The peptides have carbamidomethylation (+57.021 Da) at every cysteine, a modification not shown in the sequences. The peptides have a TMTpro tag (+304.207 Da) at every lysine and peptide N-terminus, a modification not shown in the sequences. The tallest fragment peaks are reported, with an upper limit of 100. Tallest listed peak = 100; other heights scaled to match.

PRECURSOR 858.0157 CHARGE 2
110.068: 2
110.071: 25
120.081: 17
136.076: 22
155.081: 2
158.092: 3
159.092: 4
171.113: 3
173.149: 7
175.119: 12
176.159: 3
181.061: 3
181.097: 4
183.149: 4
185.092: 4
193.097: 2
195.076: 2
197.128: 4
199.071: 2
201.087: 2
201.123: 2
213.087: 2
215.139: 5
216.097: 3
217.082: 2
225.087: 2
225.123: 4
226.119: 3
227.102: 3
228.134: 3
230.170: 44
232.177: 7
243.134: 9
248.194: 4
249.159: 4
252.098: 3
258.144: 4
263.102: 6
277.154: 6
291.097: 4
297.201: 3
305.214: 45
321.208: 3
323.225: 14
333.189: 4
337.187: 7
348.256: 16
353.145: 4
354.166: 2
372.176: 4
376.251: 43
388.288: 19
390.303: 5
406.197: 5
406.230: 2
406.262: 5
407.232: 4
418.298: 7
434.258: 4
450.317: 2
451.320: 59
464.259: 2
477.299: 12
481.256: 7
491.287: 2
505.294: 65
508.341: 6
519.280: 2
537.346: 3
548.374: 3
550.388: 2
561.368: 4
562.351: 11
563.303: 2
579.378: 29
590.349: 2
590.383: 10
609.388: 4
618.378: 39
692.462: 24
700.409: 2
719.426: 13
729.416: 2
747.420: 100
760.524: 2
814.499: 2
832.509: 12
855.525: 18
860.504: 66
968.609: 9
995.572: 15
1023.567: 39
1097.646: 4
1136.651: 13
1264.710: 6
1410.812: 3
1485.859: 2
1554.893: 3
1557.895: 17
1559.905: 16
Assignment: AEIELYLQK (confident)
Modified residues: only the fixed ones | Molecular formula: C67[13C]14H133N13[15N]4O22 | Taxon: Mus musculus | Observed mass: 1714.017 Da | Residues the ladder does not order: none
Peaks accounted for: b4 747.420, b5 860.504, b2 505.294, y1 451.320, intact tag 305.214, b1 376.251, b3 618.378, b6 1023.567, y2 579.378, y3 692.462, imm(Y) 136.076, y4 855.525, a1 348.256, a6 995.572, a4 719.426, b7 1136.651, a2 477.299, a5 832.509, y2-NH3 562.351, a3 590.383, y5 968.609, int. EI 243.134, b8 1264.710, int. LY 277.154, int. EI-CO 215.139, int. ELY 406.197, y6 1097.646, y2-H2O 561.368, int. EIE 372.176, int. LY-CO 249.159, int. EI-H2O 225.123, int. EIE-H2O 354.166, int. IELY 519.280, b4-H2O 729.416

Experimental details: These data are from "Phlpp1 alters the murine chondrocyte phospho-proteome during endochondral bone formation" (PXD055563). This one is from Mus musculus. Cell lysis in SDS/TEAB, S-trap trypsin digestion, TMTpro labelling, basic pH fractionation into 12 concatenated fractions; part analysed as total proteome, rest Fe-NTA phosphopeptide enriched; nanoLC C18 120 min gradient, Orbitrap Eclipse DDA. Sample conditions: material: chondrocytes; extract: total protein (unenriched); fraction: 07. The digest was prepared with trypsin.